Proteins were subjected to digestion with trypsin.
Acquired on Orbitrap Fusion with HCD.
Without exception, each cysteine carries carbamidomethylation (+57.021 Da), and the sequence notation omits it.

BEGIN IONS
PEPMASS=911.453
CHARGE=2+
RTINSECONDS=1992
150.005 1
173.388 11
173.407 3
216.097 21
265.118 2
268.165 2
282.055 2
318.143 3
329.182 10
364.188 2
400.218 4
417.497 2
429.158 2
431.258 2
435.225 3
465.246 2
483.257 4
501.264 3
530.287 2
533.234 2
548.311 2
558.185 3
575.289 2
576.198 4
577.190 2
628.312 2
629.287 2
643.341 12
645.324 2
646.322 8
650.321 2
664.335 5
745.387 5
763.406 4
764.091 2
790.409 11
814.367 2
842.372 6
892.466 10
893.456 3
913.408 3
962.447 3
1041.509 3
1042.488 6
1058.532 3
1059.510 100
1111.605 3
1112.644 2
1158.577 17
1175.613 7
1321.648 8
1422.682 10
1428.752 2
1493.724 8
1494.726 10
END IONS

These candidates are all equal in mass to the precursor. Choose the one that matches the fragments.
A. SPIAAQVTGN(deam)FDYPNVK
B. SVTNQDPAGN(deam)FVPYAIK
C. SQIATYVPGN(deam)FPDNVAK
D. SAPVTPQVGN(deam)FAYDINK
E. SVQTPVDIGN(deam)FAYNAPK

Option C. Matched b and y ions by option: 0 for A, 0 for B, 15 for C, 1 for D and 0 for E.

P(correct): 98%
Interpreted peaks: 216.097 (b2), 265.118 (internal TY), 329.182 (b3), 364.188 (internal TYV), 400.218 (b4), 431.258 (y4), 435.225 (internal ATYV), 483.257 (b5-H2O), 501.264 (b5), 643.341 (y6), 646.322 (b6-H2O), 664.335 (b6), 745.387 (b7-H2O), 763.406 (b7), 790.409 (y7), 962.447 (y9), 1041.509 (y10-H2O), 1042.488 (y10-NH3), 1059.510 (y10), 1158.577 (y11), 1321.648 (y12), 1422.682 (y13), 1493.724 (y14), 1494.726 (y14 isotope)